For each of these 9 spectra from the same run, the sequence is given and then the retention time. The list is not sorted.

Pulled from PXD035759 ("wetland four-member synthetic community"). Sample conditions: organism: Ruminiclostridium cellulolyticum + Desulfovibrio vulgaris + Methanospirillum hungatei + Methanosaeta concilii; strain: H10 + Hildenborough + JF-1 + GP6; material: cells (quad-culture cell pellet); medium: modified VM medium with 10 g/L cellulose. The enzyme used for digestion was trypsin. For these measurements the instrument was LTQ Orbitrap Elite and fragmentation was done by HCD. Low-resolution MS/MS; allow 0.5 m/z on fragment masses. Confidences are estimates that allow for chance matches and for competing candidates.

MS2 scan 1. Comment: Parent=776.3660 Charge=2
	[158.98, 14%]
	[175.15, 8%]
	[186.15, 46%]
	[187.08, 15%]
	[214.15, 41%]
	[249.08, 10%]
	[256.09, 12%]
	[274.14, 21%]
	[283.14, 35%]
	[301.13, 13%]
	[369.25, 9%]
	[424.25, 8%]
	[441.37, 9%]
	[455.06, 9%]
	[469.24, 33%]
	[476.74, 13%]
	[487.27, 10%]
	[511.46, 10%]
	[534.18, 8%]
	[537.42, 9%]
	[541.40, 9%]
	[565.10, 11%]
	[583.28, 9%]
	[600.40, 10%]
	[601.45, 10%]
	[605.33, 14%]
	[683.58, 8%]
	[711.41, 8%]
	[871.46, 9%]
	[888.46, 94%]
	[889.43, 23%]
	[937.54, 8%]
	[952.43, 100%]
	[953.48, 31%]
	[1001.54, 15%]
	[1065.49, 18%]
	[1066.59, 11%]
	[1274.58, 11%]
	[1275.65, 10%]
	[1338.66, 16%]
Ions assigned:
| m/z | ion |
|---|---|
| 158.98 | Imm-W |
| 175.15 | y1 |
| 186.15 | a2 |
| 214.15 | b2 |
| 283.14 | b3-18 |
| 301.13 | b3 |
| 469.24 | b4-18 |
| 476.74 | y8^2+ |
| 487.27 | b4 |
| 583.28 | b5-17 |
| 600.40 | b5 |
| 605.33 | y5 |
| 952.43 | y8 |
| 953.48 | y8 isotope |
| 1065.49 | y9 |
| 1066.59 | y9 isotope |
| 1338.66 | y11 |
Putative IDs:
1. NVSWLPSYGPEM[+15.9949]R, probability 0.99
RT (min): 42.8

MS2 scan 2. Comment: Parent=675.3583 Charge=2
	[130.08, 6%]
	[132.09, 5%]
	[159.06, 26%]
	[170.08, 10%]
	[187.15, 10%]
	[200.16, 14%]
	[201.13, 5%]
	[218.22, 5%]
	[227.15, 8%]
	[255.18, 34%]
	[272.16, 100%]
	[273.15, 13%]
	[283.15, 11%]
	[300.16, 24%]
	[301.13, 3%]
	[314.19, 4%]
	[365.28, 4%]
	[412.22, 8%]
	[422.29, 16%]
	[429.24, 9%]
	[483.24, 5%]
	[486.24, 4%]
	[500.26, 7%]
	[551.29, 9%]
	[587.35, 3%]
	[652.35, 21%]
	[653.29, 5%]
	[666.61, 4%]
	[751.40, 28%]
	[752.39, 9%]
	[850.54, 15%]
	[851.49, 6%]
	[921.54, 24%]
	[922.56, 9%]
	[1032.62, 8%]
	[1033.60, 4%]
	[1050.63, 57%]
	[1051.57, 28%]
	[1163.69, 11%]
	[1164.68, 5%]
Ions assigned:
| m/z | ion |
|---|---|
| 130.08 | y1-17 |
| 200.16 | y2-18 |
| 218.22 | y2 |
| 272.16 | a2 |
| 283.15 | b2-17 |
| 300.16 | b2 |
| 365.28 | y3 |
| 412.22 | b3-17 |
| 422.29 | y4 |
| 429.24 | b3 |
| 483.24 | b4-17 |
| 500.26 | b4 |
| 551.29 | y5 |
| 652.35 | y6 |
| 653.29 | y6 isotope |
| 666.61 | prec-18^2+ |
| 751.40 | y7 |
| 752.39 | y7 isotope |
| 850.54 | y8 |
| 851.49 | y8 isotope |
| 921.54 | y9 |
| 922.56 | y9 isotope |
| 1032.62 | y10-18 |
| 1050.63 | y10 |
| 1051.57 | y10 isotope |
| 1163.69 | y11 |
| 1164.68 | y11 isotope |
Putative IDs:
1. WIEAVVTEGFAK, probability 0.99
RT (min): 46.0

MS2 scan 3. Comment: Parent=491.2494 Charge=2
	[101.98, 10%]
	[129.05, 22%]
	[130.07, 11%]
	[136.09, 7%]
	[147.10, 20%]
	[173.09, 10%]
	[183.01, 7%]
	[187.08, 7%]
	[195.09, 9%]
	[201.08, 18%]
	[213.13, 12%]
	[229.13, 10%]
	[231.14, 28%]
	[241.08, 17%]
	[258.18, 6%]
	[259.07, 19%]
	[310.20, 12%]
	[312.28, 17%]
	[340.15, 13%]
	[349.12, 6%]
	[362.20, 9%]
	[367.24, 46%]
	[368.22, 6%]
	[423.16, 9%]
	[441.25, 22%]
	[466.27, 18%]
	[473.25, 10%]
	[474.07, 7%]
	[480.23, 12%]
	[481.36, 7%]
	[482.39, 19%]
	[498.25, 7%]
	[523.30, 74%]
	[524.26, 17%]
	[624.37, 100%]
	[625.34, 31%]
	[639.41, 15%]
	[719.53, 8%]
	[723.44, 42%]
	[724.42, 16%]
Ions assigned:
| m/z | ion |
|---|---|
| 101.98 | a1 |
| 129.05 | y1-18 |
| 136.09 | Imm-Y |
| 147.10 | y1 |
| 231.14 | a2 |
| 241.08 | b2-18 |
| 259.07 | b2 |
| 310.20 | y2 |
| 340.15 | b3-18 |
| 349.12 | y3-18 |
| 362.20 | y7^2+ |
| 367.24 | y3 |
| 368.22 | y3 isotope |
| 441.25 | b4-18 |
| 466.27 | y4 |
| 482.39 | prec-18^2+ |
| 498.25 | b5-18 |
| 523.30 | y5 |
| 524.26 | y5 isotope |
| 624.37 | y6 |
| 625.34 | y6 isotope |
| 723.44 | y7 |
| 724.42 | y7 isotope |
Putative IDs:
1. EEVTGVGYK, probability 0.99
RT (min): 14.3

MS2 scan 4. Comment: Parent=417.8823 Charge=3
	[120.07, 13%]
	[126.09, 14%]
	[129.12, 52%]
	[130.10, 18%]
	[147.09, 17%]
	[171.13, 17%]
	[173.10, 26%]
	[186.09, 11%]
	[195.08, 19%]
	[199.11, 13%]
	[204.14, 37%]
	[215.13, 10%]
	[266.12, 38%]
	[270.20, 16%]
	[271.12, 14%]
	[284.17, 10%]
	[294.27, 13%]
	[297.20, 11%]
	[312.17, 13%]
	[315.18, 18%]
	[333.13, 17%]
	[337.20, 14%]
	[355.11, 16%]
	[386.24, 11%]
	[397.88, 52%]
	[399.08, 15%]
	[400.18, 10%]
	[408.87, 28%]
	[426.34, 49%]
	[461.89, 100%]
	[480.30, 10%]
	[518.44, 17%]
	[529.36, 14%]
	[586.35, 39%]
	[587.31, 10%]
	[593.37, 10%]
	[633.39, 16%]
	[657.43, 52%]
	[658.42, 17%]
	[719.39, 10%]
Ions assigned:
| m/z | ion |
|---|---|
| 129.12 | y1-18 |
| 147.09 | y1 |
| 186.09 | y2-18 |
| 199.11 | b2-18 |
| 204.14 | y2 |
| 312.17 | b3-18 |
| 315.18 | y3-18 |
| 333.13 | y3 |
| 397.88 | y8^2+ |
| 426.34 | y9^2+ |
| 461.89 | y10^2+ |
| 518.44 | y11^2+ |
| 529.36 | y5 |
| 586.35 | y6 |
| 587.31 | y6 isotope |
| 657.43 | y7 |
| 658.42 | y7 isotope |
Putative IDs:
1. ESIAGHAGPVEGK, probability 0.99
RT (min): 12.0

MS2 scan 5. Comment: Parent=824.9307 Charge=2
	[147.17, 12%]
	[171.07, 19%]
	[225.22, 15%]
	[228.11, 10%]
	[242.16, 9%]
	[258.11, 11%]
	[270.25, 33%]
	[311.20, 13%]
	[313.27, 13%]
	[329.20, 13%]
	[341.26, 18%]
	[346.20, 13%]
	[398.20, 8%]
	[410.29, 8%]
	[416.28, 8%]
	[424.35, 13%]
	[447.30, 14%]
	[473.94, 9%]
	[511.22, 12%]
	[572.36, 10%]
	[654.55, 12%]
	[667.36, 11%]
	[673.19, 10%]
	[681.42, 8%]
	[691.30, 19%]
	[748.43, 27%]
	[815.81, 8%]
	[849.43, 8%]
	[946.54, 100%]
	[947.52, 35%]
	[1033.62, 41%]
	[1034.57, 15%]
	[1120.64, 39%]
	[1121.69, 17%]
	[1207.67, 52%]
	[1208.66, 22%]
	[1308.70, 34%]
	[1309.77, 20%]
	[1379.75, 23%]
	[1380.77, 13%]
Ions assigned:
| m/z | ion |
|---|---|
| 147.17 | y1 |
| 171.07 | b2 |
| 242.16 | a3 |
| 258.11 | y2-17 |
| 270.25 | b3 |
| 313.27 | a4 |
| 329.20 | y3-17 |
| 341.26 | b4 |
| 346.20 | y3 |
| 416.28 | y8-18^2+ |
| 424.35 | b5-18 |
| 447.30 | y4 |
| 473.94 | y9^2+ |
| 511.22 | b6-18 |
| 681.42 | y14-18^2+ |
| 691.30 | y6 |
| 748.43 | y7 |
| 815.81 | prec-18^2+ |
| 849.43 | y8 |
| 946.54 | y9 |
| 947.52 | y9 isotope |
| 1033.62 | y10 |
| 1034.57 | y10 isotope |
| 1120.64 | y11 |
| 1121.69 | y11 isotope |
| 1207.67 | y12 |
| 1208.66 | y12 isotope |
| 1308.70 | y13 |
| 1309.77 | y13 isotope |
| 1379.75 | y14 |
| 1380.77 | y14 isotope |
Putative IDs:
1. IGVATSSSPTGPFTAQK, probability 0.99
RT (min): 27.1

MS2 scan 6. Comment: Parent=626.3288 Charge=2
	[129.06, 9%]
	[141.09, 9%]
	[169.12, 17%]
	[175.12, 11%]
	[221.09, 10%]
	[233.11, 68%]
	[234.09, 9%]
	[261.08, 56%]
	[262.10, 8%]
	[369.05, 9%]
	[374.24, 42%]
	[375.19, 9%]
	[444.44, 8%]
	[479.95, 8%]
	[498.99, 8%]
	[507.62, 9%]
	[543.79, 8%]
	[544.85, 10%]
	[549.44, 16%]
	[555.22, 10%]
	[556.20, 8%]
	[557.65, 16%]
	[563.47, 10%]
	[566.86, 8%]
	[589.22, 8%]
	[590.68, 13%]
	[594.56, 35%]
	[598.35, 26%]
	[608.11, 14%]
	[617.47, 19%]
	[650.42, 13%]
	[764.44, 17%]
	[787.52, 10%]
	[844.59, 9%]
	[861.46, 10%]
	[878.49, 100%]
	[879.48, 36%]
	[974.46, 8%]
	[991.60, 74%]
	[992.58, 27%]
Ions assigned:
| m/z | ion |
|---|---|
| 175.12 | y1 |
| 233.11 | a2 |
| 261.08 | b2 |
| 374.24 | b3 |
| 375.19 | b3 isotope |
| 543.79 | y9-18^2+ |
| 549.44 | y4 |
| 617.47 | prec-18^2+ |
| 650.42 | y5 |
| 764.44 | y6 |
| 861.46 | y7-17 |
| 878.49 | y7 |
| 879.48 | y7 isotope |
| 974.46 | y8-17 |
| 991.60 | y8 |
| 992.58 | y8 isotope |
Putative IDs:
1. M[+15.9949]LINNTNFIR, probability 0.99
RT (min): 31.0

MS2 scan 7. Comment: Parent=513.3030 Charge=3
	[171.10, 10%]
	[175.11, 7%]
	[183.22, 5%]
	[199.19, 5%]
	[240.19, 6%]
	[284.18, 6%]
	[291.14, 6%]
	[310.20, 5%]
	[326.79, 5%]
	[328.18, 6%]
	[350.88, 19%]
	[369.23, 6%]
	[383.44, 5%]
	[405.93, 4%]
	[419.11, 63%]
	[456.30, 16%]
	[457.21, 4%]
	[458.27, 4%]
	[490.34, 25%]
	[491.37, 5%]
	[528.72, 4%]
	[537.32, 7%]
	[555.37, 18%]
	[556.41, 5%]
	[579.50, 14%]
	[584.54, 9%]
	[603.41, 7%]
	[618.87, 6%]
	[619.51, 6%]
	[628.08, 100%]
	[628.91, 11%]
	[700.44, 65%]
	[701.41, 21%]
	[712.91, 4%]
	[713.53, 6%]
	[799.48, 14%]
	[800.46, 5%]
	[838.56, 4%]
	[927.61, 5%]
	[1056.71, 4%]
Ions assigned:
| m/z | ion |
|---|---|
| 171.10 | b2 |
| 175.11 | y1 |
| 284.18 | b3 |
| 350.88 | y6^2+ |
| 419.11 | y11^3+ |
| 490.34 | y4 |
| 491.37 | y4 isotope |
| 528.72 | y9^2+ |
| 579.50 | y10^2+ |
| 603.41 | y5 |
| 618.87 | y11-18^2+ |
| 628.08 | y11^2+ |
| 700.44 | y6 |
| 701.41 | y6 isotope |
| 712.91 | y13^2+ |
| 799.48 | y7 |
| 800.46 | y7 isotope |
| 838.56 | b8 |
| 927.61 | y8 |
| 1056.71 | y9 |
Putative IDs:
1. LGIPTEKVPISIDR, probability 0.99
RT (min): 37.1

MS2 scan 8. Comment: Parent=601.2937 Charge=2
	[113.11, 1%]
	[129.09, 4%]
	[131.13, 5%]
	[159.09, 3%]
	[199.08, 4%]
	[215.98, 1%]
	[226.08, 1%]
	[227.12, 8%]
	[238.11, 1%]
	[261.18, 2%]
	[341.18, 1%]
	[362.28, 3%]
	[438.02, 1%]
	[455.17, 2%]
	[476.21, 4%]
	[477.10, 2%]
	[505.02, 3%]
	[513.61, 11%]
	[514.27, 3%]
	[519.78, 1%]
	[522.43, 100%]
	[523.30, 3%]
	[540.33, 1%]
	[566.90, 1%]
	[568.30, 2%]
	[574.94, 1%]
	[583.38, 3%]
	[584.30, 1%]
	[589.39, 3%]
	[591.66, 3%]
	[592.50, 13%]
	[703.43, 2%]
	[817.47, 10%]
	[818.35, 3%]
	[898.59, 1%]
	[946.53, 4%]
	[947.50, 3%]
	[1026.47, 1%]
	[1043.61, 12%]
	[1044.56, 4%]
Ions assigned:
| m/z | ion |
|---|---|
| 129.09 | y1-18 |
| 131.13 | a2 |
| 159.09 | b2 |
| 261.18 | y2 |
| 362.28 | y3 |
| 476.21 | y4 |
| 477.10 | y4 isotope |
| 513.61 | y9-18^2+ |
| 522.43 | y9^2+ |
| 589.39 | y5 |
| 592.50 | prec-18^2+ |
| 817.47 | y7 |
| 818.35 | y7 isotope |
| 946.53 | y8 |
| 947.50 | y8 isotope |
| 1043.61 | y9 |
| 1044.56 | y9 isotope |
Putative IDs:
1. GTPENNINTNK, probability 0.99
RT (min): 10.2

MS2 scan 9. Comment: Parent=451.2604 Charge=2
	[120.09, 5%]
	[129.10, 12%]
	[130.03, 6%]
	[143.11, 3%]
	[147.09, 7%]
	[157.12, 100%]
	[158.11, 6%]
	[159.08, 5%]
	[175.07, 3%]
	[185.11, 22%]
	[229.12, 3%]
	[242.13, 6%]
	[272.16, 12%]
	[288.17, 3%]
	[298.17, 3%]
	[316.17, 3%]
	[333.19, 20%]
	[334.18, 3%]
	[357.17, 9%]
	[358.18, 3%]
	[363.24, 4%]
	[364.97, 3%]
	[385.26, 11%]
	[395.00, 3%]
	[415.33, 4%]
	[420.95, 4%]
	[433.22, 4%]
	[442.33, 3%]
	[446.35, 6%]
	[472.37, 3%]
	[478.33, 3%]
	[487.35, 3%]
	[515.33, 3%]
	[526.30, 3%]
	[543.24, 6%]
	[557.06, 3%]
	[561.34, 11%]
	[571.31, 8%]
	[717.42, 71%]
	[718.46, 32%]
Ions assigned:
| m/z | ion |
|---|---|
| 129.10 | y1-18 |
| 147.09 | y1 |
| 157.12 | a2 |
| 185.11 | b2 |
| 242.13 | b3 |
| 272.16 | y4-18^2+ |
| 316.17 | y2-17 |
| 333.19 | y2 |
| 442.33 | prec-18^2+ |
| 446.35 | y3 |
| 543.24 | y4-18 |
| 561.34 | y4 |
| 717.42 | y6 |
| 718.46 | y6 isotope |
Putative IDs:
1. AIGVDLWK, probability 0.99
RT (min): 37.2